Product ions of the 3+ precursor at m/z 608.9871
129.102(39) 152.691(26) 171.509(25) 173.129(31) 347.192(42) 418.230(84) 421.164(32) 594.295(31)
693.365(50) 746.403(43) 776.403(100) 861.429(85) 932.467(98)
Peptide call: SIHAGQVTVADGSALAAEK [0.90]
Modified residues: none
Elemental formula: C77H129N23O28
Monoisotopic mass: 1823.9377 Da
Precursor error: +0.9 ppm
Backbone bonds with an ion: 7 of 18
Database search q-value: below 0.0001
Neutral mass: 1823.939 Da
What each peak is:
776.403 → b8-H2O
932.467 → y10
861.429 → y9
418.230 → y4
693.365 → b7
746.403 → y8
347.192 → y3
129.102 → y1-H2O
594.295 → b6
173.129 → a2

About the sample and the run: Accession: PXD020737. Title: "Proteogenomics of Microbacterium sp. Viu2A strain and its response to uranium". Sample species: Microbacterium sp. Recorded for this sample: strain: Viu2A. Protein digestion was performed with trypsin. The instrument used was Q Exactive HF.